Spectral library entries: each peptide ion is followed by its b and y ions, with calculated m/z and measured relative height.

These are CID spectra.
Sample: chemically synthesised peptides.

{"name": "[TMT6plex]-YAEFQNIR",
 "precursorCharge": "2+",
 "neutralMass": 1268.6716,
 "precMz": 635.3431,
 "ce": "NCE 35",
 "mz_values": [265.656, 288.203, 339.190, 393.234, 402.246, 439.230, 464.271, 530.305, 593.313, 677.373, 740.382, 806.416, 868.440, 877.453, 982.483, 1095.567],
 "intensity_values": [0.010, 0.060, 0.040, 0.270, 0.220, 0.010, 0.260, 0.650, 1.000, 0.780, 0.280, 0.260, 0.360, 0.790, 0.600, 0.380],
 "label": ["y(4)^2+", "y(2)", "y(5)^2+", "b(1)", "y(3)", "y(7)^2+", "b(2)", "y(4)", "b(3)", "y(5)", "b(4)", "y(6)", "b(5)", "y(7)", "b(6)", "b(7)"]}

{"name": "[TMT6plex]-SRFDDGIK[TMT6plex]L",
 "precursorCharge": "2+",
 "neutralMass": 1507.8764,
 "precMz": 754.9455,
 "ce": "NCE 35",
 "mz_values": [454.227, 473.303, 489.360, 510.769, 596.848, 602.444, 620.372, 659.465, 689.398, 735.399, 774.492, 850.426, 889.519, 907.447, 1020.531, 1036.588],
 "intensity_values": [0.020, 0.050, 0.070, 0.020, 0.030, 0.030, 0.040, 1.000, 0.470, 0.640, 0.510, 0.790, 0.060, 0.010, 0.040, 0.040],
 "label": ["b(6)^2+", "b(2)", "y(2)", "b(7)^2+", "y(8)^2+", "y(3)", "b(3)", "y(4)", "b(8)^2+", "b(4)", "y(5)", "b(5)", "y(6)", "b(6)", "b(7)", "y(7)"]}

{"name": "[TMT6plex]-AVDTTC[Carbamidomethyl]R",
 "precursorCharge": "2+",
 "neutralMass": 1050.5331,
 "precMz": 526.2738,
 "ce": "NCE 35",
 "mz_values": [175.119, 301.207, 326.640, 335.150, 376.174, 400.276, 436.197, 515.303, 537.245, 616.350, 652.272, 717.398, 751.340, 877.429],
 "intensity_values": [0.050, 0.080, 0.010, 0.030, 0.020, 0.080, 0.050, 1.000, 0.730, 0.050, 0.050, 0.150, 0.070, 0.080],
 "label": ["y(1)", "b(1)", "y(5)^2+", "y(2)", "y(6)^2+", "b(2)", "y(3)", "b(3)", "y(4)", "b(4)", "y(5)", "b(5)", "y(6)", "b(6)"]}

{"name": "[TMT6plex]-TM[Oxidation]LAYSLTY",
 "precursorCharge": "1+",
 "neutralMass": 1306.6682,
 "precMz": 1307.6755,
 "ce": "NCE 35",
 "mz_values": [478.253, 591.337, 662.374, 825.438, 830.429, 912.470, 1025.554, 1126.602],
 "intensity_values": [0.050, 0.110, 0.300, 0.490, 0.100, 0.470, 0.630, 1.000],
 "label": ["b(2)", "b(3)", "b(4)", "b(5)", "y(7)", "b(6)", "b(7)", "b(8)"]}

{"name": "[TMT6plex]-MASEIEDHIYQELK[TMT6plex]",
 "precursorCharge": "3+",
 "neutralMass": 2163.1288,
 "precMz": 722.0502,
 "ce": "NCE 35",
 "mz_values": [361.211, 376.276, 489.360, 519.280, 571.771, 580.337, 618.402, 628.313, 637.851, 648.322, 702.372, 709.845, 746.461, 758.914, 761.406, 773.874, 838.395, 866.951, 890.449, 894.937, 902.470, 909.524, 1005.476, 1022.608, 1142.535, 1255.619],
 "intensity_values": [0.010, 0.230, 0.280, 0.020, 1.000, 0.190, 0.260, 0.530, 0.080, 0.110, 0.050, 0.220, 0.290, 0.070, 0.070, 0.170, 0.430, 0.010, 0.140, 0.090, 0.020, 0.930, 0.500, 0.130, 0.060, 0.020],
 "label": ["b(1)", "y(1)", "y(2)", "b(3)", "b(8)^2+", "y(7)^2+", "y(3)", "b(9)^2+", "y(8)^2+", "b(4)", "y(9)^2+", "b(10)^2+", "y(4)", "y(10)^2+", "b(5)", "b(11)^2+", "b(12)^2+", "y(12)^2+", "b(6)", "b(13)^2+", "y(13)^2+", "y(5)", "b(7)", "y(6)", "b(8)", "b(9)"]}